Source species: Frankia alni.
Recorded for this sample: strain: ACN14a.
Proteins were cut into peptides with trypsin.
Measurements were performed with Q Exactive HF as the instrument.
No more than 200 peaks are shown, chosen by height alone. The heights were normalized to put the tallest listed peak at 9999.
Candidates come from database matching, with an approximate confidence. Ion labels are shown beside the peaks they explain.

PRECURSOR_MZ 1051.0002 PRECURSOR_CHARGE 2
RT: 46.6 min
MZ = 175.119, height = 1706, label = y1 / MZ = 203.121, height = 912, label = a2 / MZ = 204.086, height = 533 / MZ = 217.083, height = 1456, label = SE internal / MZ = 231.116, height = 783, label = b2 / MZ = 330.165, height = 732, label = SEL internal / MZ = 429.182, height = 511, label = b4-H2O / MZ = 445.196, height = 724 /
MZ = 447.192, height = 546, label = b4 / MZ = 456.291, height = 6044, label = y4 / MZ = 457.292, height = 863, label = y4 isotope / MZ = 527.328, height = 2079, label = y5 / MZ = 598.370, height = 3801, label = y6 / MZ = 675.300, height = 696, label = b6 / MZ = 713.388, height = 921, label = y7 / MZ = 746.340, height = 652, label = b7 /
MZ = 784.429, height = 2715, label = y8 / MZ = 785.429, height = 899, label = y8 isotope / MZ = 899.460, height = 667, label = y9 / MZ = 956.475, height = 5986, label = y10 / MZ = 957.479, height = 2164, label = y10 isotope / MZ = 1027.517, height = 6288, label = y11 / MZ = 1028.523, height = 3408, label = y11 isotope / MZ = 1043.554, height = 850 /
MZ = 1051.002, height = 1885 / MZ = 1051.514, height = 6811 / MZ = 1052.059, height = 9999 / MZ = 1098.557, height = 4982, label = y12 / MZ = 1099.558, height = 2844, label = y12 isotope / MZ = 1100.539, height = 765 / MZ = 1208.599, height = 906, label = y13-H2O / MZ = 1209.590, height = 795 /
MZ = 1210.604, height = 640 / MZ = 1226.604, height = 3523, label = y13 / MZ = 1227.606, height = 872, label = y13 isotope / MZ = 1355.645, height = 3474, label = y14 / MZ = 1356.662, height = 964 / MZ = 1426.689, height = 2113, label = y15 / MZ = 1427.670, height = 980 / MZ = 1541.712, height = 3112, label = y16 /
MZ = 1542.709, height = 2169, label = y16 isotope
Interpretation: MVSELDAEQAAGDADAAPALR (prob. 99%)
Modifications: none
Chemical formula: C86H141N25O34S
Share of listed intensity explained: 73%
Bonds covered: 16 of 20
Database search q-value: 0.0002
Source protein: Leucine-binding protein domain-containing protein (FRAAL5631, Q0RE48)
Species: Frankia alni
Residues whose order the peaks leave open: M1-V2, S3-E4, P18-L20